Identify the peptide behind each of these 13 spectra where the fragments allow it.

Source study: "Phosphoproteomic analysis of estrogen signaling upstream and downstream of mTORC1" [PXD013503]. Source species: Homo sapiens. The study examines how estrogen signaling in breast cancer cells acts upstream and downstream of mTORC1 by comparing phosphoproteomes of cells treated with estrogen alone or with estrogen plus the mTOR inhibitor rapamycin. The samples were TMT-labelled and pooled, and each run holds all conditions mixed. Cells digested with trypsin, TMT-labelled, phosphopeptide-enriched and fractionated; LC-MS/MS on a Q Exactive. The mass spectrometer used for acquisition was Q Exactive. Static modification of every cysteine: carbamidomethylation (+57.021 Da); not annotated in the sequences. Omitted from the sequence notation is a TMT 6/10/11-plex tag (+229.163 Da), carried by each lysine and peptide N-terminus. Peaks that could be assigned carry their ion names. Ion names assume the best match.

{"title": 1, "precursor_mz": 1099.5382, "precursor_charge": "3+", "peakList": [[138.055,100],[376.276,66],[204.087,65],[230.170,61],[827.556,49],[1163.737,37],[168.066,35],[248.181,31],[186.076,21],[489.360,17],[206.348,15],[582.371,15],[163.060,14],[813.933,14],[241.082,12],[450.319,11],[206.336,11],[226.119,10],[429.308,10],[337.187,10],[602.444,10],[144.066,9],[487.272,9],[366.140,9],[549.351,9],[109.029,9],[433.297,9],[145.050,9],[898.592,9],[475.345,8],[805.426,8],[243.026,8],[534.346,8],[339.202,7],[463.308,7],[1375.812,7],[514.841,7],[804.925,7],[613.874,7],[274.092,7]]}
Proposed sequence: no reliable match

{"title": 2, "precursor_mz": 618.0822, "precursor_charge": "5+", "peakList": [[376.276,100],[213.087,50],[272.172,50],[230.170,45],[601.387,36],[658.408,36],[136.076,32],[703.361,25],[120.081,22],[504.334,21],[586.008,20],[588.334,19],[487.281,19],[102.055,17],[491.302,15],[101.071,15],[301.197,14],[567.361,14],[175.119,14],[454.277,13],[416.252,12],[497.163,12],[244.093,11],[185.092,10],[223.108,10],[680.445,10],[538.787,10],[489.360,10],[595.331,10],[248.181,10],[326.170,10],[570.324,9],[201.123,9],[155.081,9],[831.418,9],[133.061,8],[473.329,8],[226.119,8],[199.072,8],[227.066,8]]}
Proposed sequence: not identified

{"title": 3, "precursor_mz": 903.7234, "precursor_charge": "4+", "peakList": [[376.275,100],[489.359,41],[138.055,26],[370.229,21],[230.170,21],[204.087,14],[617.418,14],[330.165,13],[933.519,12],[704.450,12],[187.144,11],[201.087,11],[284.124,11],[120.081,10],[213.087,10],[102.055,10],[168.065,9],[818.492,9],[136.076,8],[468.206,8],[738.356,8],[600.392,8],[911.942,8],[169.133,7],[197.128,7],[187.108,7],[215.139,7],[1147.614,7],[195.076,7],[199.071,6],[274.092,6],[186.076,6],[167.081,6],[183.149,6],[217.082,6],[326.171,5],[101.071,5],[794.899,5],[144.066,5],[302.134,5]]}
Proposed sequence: unassigned

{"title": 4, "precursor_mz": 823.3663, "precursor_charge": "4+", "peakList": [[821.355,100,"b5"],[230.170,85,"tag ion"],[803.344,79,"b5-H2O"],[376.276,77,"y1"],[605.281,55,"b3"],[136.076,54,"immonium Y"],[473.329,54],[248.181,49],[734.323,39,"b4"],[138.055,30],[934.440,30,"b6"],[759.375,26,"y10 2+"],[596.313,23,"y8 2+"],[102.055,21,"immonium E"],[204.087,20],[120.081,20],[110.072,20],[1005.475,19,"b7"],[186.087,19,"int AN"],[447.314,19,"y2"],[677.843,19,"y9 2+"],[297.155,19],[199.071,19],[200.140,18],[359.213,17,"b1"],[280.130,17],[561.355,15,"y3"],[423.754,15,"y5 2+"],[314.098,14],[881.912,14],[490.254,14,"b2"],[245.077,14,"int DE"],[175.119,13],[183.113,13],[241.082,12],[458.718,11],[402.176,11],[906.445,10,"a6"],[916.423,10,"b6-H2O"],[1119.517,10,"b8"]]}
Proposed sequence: EMDESLANLS[Phospho]EDEYYSEEERNAK at M+1
Certainty: 98%
Modified residues: phosphorylation on S10
Organism: Homo sapiens

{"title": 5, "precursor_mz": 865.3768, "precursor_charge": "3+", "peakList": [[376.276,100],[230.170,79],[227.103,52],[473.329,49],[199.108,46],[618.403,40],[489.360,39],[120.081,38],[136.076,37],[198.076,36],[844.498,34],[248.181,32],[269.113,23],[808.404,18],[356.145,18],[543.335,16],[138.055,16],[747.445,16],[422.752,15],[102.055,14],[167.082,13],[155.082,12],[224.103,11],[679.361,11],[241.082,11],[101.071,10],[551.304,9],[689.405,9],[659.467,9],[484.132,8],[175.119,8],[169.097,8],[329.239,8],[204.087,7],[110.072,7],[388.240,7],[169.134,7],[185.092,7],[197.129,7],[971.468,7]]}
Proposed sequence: no reliable match

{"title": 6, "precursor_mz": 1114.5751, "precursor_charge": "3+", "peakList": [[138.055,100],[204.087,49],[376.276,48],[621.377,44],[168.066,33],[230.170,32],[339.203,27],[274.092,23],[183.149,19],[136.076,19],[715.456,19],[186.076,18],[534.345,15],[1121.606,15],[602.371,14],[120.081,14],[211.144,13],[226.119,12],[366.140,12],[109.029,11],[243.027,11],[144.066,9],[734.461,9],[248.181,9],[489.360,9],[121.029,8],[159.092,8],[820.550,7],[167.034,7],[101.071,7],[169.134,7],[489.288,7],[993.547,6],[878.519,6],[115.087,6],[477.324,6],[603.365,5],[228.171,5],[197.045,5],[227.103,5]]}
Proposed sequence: unidentified

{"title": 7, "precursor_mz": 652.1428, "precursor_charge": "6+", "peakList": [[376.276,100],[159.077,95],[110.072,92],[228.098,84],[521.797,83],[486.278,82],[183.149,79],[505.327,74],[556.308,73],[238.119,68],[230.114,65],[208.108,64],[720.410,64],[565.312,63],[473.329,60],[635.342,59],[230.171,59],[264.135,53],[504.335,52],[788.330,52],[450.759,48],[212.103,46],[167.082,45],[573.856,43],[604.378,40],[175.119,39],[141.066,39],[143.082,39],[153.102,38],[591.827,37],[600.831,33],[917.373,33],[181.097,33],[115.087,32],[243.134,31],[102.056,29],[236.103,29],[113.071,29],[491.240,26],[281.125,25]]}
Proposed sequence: no peptide assigned

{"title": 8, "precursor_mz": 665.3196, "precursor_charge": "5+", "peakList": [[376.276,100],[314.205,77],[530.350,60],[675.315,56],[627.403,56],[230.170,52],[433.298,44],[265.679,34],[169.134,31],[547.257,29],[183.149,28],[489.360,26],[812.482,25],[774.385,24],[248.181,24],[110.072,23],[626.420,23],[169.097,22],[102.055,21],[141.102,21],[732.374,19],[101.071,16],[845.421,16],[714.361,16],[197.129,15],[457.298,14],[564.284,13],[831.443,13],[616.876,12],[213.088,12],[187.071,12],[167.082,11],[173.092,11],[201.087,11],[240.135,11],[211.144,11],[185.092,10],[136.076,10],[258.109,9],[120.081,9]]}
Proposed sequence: unidentified

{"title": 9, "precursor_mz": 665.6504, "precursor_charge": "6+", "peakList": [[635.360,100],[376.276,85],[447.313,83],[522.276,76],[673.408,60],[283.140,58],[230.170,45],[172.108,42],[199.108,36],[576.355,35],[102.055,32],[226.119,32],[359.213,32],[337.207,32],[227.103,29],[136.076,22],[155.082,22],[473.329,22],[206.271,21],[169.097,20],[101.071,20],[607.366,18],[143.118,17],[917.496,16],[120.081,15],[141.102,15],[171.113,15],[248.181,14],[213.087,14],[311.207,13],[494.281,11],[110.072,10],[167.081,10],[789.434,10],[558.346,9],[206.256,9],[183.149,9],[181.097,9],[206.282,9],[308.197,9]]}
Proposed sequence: not identified

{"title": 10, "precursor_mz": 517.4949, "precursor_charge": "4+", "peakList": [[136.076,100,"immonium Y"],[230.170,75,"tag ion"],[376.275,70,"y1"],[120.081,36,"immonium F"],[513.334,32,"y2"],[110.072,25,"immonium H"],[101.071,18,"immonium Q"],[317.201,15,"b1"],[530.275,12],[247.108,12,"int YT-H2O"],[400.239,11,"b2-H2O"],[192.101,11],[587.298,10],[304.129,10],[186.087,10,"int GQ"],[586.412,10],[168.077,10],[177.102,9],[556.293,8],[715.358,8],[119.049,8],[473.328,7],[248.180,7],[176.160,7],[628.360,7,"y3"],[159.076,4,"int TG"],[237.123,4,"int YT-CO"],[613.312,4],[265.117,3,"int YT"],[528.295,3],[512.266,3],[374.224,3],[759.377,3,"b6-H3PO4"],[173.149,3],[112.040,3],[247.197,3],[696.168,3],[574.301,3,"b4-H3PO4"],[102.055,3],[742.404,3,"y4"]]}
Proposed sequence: STSS[Phospho]GQYTGFNDHK
Certainty: 30%
Other possibilities: STS[Phospho]SGQYTGFNDHK (prob. 25%); ST[Phospho]SSGQYTGFNDHK (prob. 25%); STSSGQYT[Phospho]GFNDHK (prob. 10%)
Same sequence; the site is what is uncertain.
Organism: Homo sapiens

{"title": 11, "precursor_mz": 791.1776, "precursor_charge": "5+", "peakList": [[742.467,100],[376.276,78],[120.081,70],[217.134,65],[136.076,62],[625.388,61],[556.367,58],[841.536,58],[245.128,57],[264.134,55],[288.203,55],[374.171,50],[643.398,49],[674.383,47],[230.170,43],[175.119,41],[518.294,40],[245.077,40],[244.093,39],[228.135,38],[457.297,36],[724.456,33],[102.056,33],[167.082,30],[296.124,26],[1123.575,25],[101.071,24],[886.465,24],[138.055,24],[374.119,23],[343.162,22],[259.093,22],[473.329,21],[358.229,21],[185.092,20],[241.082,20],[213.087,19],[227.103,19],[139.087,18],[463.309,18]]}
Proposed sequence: no reliable match

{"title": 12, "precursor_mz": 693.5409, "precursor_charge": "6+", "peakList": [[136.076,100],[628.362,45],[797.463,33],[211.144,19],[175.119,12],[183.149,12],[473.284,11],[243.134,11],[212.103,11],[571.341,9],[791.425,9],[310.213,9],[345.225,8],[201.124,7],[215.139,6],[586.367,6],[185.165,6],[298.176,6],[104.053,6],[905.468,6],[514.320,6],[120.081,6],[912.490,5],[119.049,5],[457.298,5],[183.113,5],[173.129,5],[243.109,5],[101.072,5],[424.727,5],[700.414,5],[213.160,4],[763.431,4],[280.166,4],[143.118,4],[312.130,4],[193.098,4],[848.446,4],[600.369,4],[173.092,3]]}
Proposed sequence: no confident match

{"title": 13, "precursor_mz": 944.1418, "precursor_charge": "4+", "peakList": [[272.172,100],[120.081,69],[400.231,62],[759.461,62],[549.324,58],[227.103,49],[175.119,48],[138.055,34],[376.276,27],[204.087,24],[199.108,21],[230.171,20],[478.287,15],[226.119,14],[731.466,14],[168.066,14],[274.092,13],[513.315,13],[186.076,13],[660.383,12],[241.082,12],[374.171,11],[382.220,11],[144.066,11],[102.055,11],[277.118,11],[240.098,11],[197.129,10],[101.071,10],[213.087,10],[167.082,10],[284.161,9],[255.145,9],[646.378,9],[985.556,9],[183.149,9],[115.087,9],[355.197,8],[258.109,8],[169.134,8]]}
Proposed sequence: none found